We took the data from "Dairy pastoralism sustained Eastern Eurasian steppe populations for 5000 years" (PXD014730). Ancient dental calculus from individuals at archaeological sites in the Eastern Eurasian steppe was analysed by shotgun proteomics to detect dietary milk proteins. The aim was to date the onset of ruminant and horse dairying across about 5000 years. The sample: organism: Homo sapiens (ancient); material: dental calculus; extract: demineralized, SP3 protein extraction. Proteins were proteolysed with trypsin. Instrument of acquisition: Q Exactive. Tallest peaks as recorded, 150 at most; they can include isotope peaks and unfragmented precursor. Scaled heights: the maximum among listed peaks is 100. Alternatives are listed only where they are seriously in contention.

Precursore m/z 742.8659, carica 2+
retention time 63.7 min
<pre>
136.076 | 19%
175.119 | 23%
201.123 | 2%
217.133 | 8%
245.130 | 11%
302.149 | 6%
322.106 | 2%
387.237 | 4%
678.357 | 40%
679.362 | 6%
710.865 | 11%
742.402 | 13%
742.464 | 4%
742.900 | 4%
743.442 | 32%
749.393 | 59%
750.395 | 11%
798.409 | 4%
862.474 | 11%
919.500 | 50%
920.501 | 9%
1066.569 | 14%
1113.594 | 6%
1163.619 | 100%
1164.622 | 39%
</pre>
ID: SSM(ox)PFGIAPTGFTR
Probability correct: 0.99
Mods: oxidation on M3 | Elemental formula: C66H101N17O20S | Monoisotopic mass: 1483.7130 Da | Error: +2.9 ppm | Order not shown by the fragments: S1-M3, P9-T13
Assignments: [(175.119, "y(1)"), (217.133, "PF-CO internal"), (245.130, "PF internal"), (302.149, "PFG internal"), (322.106, "b(3)"), (678.357, "y(6)"), (679.362, "y(6) iso1"), (710.865, "precursor-CH4SO(2+)"), (749.393, "y(7)"), (750.395, "y(7) iso1"), (862.474, "y(8)"), (919.500, "y(9)"), (920.501, "y(9) iso1"), (1066.569, "y(10)"), (1163.619, "y(11)"), (1164.622, "y(11) iso1")]